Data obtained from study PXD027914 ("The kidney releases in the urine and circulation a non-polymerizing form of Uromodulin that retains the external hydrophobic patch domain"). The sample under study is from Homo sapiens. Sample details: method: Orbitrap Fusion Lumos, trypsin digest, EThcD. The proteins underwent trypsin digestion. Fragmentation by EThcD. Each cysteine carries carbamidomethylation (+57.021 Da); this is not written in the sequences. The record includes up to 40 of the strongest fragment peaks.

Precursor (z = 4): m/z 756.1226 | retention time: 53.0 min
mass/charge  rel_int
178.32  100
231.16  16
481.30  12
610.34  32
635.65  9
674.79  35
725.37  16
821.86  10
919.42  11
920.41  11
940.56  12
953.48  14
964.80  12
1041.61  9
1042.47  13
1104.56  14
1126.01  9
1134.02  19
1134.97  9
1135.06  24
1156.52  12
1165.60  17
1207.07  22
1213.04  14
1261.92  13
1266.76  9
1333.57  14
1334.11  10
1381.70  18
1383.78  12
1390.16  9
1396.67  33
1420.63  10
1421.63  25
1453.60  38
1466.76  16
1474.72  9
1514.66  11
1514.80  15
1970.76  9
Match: RGHIEDCGHWTQM(ox)DKPTEVNQILIK
ID confidence: fairly high, 90%
Mods: oxidation on M13; Calculated mass: 3020.4597 Da; Precursor mass error: +0.5 ppm; Share of listed intensity explained: 28%; Taxon: Homo sapiens; Order taken from the database: R1-G2, H3-I4, C7-D14, K15-P16, E18-N20, Q21-L23
Marked peaks:
- 940.56: z8+
- 1041.61: z9+
- 1266.76: z11+
- 1207.07: z20++
- 1396.67: z23++
- 231.16: c2+
- 481.30: c4+
- 610.34: c5+
- 725.37: c6+
- 1213.04: c20++
- 1390.16: c23++
- 964.80: c24+++